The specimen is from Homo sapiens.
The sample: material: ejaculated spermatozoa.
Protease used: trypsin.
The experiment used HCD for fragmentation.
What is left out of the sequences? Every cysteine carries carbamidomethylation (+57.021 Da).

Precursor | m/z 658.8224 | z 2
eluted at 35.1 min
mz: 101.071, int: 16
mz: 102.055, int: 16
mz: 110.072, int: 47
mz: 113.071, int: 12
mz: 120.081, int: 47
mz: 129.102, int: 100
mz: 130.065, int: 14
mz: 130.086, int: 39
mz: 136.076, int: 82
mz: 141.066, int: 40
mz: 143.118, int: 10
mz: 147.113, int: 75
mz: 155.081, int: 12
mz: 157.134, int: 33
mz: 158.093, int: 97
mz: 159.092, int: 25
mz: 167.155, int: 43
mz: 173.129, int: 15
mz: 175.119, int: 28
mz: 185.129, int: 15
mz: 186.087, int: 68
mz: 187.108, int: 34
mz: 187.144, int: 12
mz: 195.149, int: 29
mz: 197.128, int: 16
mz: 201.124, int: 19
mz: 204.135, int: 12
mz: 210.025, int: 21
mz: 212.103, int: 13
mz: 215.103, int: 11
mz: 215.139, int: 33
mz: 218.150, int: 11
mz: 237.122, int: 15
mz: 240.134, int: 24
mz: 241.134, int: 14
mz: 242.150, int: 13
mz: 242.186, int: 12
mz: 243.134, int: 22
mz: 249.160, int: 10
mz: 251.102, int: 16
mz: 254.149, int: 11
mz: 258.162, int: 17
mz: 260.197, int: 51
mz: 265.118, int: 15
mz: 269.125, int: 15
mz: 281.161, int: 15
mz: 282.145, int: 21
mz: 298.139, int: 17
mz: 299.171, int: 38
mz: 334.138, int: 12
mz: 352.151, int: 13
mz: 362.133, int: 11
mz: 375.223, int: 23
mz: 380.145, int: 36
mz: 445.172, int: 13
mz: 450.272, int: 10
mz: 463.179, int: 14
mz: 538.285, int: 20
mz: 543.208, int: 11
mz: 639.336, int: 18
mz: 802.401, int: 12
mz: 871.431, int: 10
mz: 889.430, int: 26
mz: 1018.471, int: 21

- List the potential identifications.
  * NALESYTYN[Deamidated]IK - confident, 99%

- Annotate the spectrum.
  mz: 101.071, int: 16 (?)
mz: 102.055, int: 16 (immonium E)
mz: 110.072, int: 47 (?)
mz: 113.071, int: 12 (?)
mz: 120.081, int: 47 (?)
mz: 129.102, int: 100 (y1-H2O)
mz: 130.065, int: 14 (?)
mz: 130.086, int: 39 (y1-NH3)
mz: 136.076, int: 82 (immonium Y)
mz: 141.066, int: 40 (?)
mz: 143.118, int: 10 (?)
mz: 147.113, int: 75 (y1)
mz: 155.081, int: 12 (?)
mz: 157.134, int: 33 (?)
mz: 158.093, int: 97 (a2)
mz: 159.092, int: 25 (?)
mz: 167.155, int: 43 (?)
mz: 173.129, int: 15 (?)
mz: 175.119, int: 28 (?)
mz: 185.129, int: 15 (?)
mz: 186.087, int: 68 (b2)
mz: 187.108, int: 34 (?)
mz: 187.144, int: 12 (?)
mz: 195.149, int: 29 (?)
mz: 197.128, int: 16 (?)
mz: 201.124, int: 19 (?)
mz: 204.135, int: 12 (?)
mz: 210.025, int: 21 (?)
mz: 212.103, int: 13 (?)
mz: 215.103, int: 11 (?)
mz: 215.139, int: 33 (?)
mz: 218.150, int: 11 (?)
mz: 237.122, int: 15 (?)
mz: 240.134, int: 24 (?)
mz: 241.134, int: 14 (?)
mz: 242.150, int: 13 (?)
mz: 242.186, int: 12 (y2-H2O)
mz: 243.134, int: 22 (?)
mz: 249.160, int: 10 (?)
mz: 251.102, int: 16 (?)
mz: 254.149, int: 11 (?)
mz: 258.162, int: 17 (?)
mz: 260.197, int: 51 (y2)
mz: 265.118, int: 15 (?)
mz: 269.125, int: 15 (?)
mz: 281.161, int: 15 (b3-H2O)
mz: 282.145, int: 21 (b3-NH3)
mz: 298.139, int: 17 (?)
mz: 299.171, int: 38 (b3)
mz: 334.138, int: 12 (int SYT-H2O)
mz: 352.151, int: 13 (int SYT)
mz: 362.133, int: 11 (int ESY-H2O)
mz: 375.223, int: 23 (y3)
mz: 380.145, int: 36 (int ESY)
mz: 445.172, int: 13 (?)
mz: 450.272, int: 10 (?)
mz: 463.179, int: 14 (?)
mz: 538.285, int: 20 (y4)
mz: 543.208, int: 11 (int YTYN[Deamidated])
mz: 639.336, int: 18 (y5)
mz: 802.401, int: 12 (y6)
mz: 871.431, int: 10 (?)
mz: 889.430, int: 26 (y7)
mz: 1018.471, int: 21 (y8)

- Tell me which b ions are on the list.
  b2 and b3.

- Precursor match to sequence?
  Since the calculated m/z is 658.8221, the error works out to +0.5 ppm.